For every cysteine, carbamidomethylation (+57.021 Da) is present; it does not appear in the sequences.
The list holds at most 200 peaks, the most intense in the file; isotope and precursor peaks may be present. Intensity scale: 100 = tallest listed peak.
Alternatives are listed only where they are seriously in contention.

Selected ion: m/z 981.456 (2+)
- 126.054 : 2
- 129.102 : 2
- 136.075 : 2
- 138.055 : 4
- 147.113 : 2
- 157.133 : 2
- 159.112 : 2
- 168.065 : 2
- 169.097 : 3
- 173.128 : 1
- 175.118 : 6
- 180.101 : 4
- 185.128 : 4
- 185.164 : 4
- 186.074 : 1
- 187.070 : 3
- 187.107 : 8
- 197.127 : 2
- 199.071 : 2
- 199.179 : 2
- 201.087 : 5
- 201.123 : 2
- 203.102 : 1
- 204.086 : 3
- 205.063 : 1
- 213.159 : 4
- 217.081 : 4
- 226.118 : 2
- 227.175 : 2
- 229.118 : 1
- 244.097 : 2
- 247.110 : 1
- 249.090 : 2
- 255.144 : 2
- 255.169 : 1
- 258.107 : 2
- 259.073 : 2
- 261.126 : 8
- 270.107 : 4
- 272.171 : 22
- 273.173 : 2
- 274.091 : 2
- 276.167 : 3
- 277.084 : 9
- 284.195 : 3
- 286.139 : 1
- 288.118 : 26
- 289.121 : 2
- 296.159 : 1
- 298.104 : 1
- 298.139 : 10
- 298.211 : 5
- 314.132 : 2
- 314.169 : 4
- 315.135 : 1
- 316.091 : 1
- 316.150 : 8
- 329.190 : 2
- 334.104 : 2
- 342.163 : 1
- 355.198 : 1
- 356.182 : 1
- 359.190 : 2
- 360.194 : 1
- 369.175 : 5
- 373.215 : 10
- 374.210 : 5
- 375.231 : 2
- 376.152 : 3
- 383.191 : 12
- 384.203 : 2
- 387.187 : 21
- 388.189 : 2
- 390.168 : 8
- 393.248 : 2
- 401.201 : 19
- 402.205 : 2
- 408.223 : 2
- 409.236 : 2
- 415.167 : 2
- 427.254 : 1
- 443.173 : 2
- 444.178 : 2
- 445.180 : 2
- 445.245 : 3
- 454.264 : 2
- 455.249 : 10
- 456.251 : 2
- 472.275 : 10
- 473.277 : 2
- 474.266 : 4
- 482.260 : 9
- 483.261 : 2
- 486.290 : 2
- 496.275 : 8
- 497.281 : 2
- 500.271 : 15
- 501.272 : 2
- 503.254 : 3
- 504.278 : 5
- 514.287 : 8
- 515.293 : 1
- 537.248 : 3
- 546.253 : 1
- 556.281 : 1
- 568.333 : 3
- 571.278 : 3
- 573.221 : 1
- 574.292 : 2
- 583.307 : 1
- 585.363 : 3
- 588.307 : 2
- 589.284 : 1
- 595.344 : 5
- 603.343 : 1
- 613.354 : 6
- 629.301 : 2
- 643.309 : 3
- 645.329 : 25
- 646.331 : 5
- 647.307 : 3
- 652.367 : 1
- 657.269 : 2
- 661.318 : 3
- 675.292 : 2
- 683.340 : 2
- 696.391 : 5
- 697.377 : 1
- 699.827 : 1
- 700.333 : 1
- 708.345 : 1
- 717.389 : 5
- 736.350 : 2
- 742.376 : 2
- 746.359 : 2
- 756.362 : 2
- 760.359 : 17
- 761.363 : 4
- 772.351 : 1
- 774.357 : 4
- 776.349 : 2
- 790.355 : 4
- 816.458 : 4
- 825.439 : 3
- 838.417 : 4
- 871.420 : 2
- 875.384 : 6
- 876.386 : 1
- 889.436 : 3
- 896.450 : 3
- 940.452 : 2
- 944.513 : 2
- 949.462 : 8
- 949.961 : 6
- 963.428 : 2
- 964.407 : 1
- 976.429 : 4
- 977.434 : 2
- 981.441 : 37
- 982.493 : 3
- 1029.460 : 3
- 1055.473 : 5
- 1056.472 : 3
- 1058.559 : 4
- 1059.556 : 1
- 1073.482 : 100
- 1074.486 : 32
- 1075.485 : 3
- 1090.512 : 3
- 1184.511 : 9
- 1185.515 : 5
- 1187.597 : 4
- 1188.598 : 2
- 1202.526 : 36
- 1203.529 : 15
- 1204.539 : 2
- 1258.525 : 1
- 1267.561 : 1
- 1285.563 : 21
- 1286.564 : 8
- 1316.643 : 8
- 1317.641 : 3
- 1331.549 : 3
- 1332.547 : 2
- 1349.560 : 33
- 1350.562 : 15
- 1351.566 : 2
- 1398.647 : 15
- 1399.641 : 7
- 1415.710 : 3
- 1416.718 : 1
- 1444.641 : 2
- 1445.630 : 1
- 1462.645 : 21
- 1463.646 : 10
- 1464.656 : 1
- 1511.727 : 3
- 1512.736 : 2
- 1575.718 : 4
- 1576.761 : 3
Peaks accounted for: 175.118 -> y1 | 272.171 -> y2 | 373.215 -> y3 | 474.266 -> y4 | 588.307 -> y5 | 645.329 -> y6 | 760.359 -> y7 | 875.384 -> y8 | 976.429 -> y9 | 1073.482 -> y10 | 537.248 -> y10++ | 1202.526 -> y11 | 1349.560 -> y12 | 1462.645 -> y13 | 1575.718 -> y14 | 187.107 -> b2 | 316.150 -> b3 | 387.187 -> b4 | 500.271 -> b5 | 613.354 -> b6 | 889.436 -> b8 | 255.144 -> y2-NH3 | 571.278 -> y5-NH3 | 1055.473 -> y10-H2O | 1184.511 -> y11-H2O | 1285.563 -> y12-CH4SO | 1331.549 -> y12-H2O | 1398.647 -> y13-CH4SO | 1444.641 -> y13-H2O | 1511.727 -> y14-CH4SO | 169.097 -> b2-H2O | 298.139 -> b3-H2O | 369.175 -> b4-H2O | 482.260 -> b5-H2O | 595.344 -> b6-H2O | 696.391 -> b7-CH4SO | 742.376 -> b7-H2O | 871.420 -> b8-H2O | 159.112 -> a2 | 359.190 -> a4 | 472.275 -> a5 | 585.363 -> a6 | 949.462 -> prec-CH4SO++ | 157.133 -> internal AL-CO | 185.128 -> internal AL | 199.071 -> internal SE-H2O | 199.179 -> internal LL-CO | 201.087 -> internal EA | 203.102 -> internal TT | 217.081 -> internal SE | 227.175 -> internal LL | 249.090 -> internal M[Oxidation]E-CO | 259.073 -> internal M[Oxidation]E-H2O | 261.126 -> internal LM[Oxidation] | 270.107 -> internal SEA-H2O | 277.084 -> internal M[Oxidation]E | 288.118 -> internal SEA | 296.159 -> internal EAL-H2O | 298.211 -> internal ALL | 314.132 -> internal PTD | 314.169 -> internal EAL | 374.210 -> internal LLM[Oxidation] | 390.168 -> internal LM[Oxidation]E | 401.201 -> internal SEAL | 427.254 -> internal EALL | 443.173 -> internal EPTD | 445.245 -> internal ALLM[Oxidation] | 503.254 -> internal LLM[Oxidation]E | 273.173 -> y2 iso1 | 289.121 -> internal SEA iso1 | 360.194 -> a4 iso1 | 388.189 -> b4 iso1 | 402.205 -> internal SEAL iso1 | 473.277 -> a5 iso1 | 483.261 -> b5-H2O iso1 | 501.272 -> b5 iso1 | 646.331 -> y6 iso1 | 761.363 -> y7 iso1 | 876.386 -> y8 iso1 | 949.961 -> prec-CH4SO++ iso1 | 977.434 -> y9 iso1 | 1056.472 -> y10-H2O iso1 | 1074.486 -> y10 iso1 | 1075.485 -> y10 iso2 | 1185.515 -> y11-H2O iso1 | 1203.529 -> y11 iso1 | 1204.539 -> y11 iso2 | 1286.564 -> y12-CH4SO iso1 | 1332.547 -> y12-H2O iso1 | 1350.562 -> y12 iso1 | 1351.566 -> y12 iso2 | 1399.641 -> y13-CH4SO iso1 | 1463.646 -> y13 iso1 | 1464.656 -> y13 iso2 | 1512.736 -> y14-CH4SO iso1
Rank 1: VSEALLM[Oxidation]EPTDDGNTTPR
Confidence in the match: very strong
Modified residues: oxidation on M7 | Elemental formula: C80H132N22O33S | Bonds covered: 16 of 17

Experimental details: This sample is of Homo sapiens origin. Recorded for this sample: material: urine; clinical group: healthy; extract: protein fraction (ultrafiltration retentate, digested); fraction: fraction 3-5; method: LC-MS/MS, Q Exactive. Ions fragmented via HCD.